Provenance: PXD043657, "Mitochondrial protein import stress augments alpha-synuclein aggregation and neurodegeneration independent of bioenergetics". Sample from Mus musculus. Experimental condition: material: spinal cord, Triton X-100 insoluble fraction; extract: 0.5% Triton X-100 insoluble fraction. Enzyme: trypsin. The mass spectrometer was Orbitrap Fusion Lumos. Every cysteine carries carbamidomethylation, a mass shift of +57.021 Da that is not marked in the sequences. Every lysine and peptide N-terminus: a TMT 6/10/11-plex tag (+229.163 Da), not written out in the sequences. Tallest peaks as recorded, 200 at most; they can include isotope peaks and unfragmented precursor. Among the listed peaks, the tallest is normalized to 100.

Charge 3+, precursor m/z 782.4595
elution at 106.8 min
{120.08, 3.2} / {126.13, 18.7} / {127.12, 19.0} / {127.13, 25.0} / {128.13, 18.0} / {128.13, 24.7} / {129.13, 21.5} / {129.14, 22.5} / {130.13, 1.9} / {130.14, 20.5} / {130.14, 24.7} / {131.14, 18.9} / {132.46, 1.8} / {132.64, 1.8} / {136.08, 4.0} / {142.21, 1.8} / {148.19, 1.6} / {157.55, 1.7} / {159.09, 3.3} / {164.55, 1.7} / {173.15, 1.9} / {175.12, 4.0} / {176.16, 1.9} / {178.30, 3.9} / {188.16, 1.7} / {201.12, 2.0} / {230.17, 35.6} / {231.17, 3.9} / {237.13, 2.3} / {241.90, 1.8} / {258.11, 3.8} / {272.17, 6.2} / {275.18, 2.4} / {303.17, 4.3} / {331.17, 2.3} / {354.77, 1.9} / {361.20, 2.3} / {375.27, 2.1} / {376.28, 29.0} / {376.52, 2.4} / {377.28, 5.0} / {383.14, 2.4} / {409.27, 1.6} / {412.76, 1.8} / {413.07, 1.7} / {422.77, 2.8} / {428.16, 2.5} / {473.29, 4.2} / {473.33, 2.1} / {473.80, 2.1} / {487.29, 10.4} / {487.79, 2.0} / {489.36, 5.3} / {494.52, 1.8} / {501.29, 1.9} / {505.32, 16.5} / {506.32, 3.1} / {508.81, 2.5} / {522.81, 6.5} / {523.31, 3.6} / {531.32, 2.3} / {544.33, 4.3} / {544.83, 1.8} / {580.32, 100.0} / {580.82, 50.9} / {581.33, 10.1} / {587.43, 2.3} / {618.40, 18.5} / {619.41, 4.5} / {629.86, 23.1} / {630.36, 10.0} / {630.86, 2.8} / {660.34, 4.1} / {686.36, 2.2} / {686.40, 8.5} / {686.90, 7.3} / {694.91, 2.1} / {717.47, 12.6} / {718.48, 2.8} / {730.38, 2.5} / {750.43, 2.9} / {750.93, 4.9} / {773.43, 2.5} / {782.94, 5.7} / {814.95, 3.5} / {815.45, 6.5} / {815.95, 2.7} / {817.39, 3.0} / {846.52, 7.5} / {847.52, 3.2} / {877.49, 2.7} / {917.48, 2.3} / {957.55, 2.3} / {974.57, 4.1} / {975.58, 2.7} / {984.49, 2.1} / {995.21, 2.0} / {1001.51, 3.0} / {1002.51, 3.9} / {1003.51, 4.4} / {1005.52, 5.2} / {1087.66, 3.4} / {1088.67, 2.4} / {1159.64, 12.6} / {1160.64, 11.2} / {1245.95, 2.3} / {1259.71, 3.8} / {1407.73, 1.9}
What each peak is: 376.28 [y1 +K] | 505.32 [y2 +E] | 618.40 [y3 +L] | 717.47 [y4 +V] | 846.52 [y5 +E] | 974.57 [y6 +Q] | 1087.66 [y7 +I] | 544.33 [y7 2+] | 501.29 [y11 3+] | 587.43 [b1 +K] | 422.77 [b3 2+ +QE] | 487.29 [b4 2+ +E] | 522.81 [b5 2+ +A] | 1159.64 [b6 +D] | 580.32 [b6 2+] | 629.86 [b7 2+ +V] | 686.40 [b8 2+ +I] | 750.43 [b9 2+ +Q] | 814.95 [b10 2+ +E] | 957.55 [y6-NH3] | 258.11 [internal QE] | 230.17 [cleaved tag] | 126.13 [tag reporter] | 127.12 [tag reporter] | 127.13 [tag reporter] | 128.13 [tag reporter] | 128.13 [tag reporter] | 129.13 [tag reporter] | 129.14 [tag reporter] | 130.13 [tag reporter] | 130.14 [tag reporter] | 130.14 [tag reporter] | 131.14 [tag reporter] | 231.17 [cleaved tag isotope] | 377.28 [y1 isotope] | 487.79 [b4 2+ isotope] | 506.32 [y2 isotope] | 523.31 [b5 2+ isotope] | 544.83 [y7 2+ isotope] | 580.82 [b6 2+ isotope] | 581.33 [b6 2+ 2nd isotope] | 619.41 [y3 isotope] | 630.36 [b7 2+ isotope] | 630.86 [b7 2+ 2nd isotope] | 686.90 [b8 2+ isotope] | 718.48 [y4 isotope] | 750.93 [b9 2+ isotope] | 815.45 [b10 2+ isotope] | 815.95 [b10 2+ 2nd isotope] | 847.52 [y5 isotope] | 975.58 [y6 isotope] | 1088.67 [y7 isotope] | 1160.64 [b6 isotope]
Peptide candidates: {"KQEEADVIQEVLEK": "very strong, 99%"}
Mods: only the fixed ones
Mass error: +4.6 ppm
Cleavages seen: 12 of 13
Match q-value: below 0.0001
Organism: Mus musculus
Precursor neutral mass: 2344.357 Da
Residues the ladder does not order: Q2-E3